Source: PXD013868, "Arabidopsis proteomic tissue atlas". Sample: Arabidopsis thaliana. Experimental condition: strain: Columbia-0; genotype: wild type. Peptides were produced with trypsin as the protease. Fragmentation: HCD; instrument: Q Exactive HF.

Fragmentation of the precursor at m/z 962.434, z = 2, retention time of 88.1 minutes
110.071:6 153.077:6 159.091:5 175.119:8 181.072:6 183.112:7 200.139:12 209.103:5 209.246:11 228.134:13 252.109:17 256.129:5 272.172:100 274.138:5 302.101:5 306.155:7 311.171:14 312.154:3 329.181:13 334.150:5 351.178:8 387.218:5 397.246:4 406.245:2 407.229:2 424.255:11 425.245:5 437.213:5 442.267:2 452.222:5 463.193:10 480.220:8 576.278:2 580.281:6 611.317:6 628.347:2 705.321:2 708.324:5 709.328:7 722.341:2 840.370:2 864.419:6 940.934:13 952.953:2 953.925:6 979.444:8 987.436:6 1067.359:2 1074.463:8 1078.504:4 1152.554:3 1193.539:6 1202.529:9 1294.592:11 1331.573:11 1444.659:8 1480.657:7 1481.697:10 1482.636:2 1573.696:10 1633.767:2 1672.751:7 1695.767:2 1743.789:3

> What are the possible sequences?
1. (+43.01)-HAVELEQSFMEGAYNR (0.90)

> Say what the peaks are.
  175.12 y1+
  452.22 y3+
  580.28 y5+
  709.33 y6+
  840.37 y7+
  987.44 y8+
  1074.46 y9+
  1202.53 y10+
  1331.57 y11+
  1444.66 y12+
  1573.70 y13+
  1672.75 y14+
  1743.79 y15+
  181.07 b1+
  252.11 b2+
  351.18 b3+
  480.22 b4+
  722.34 b6+
  153.08 a1+
  953.93 precursor-NH3++
  110.07 Imm-H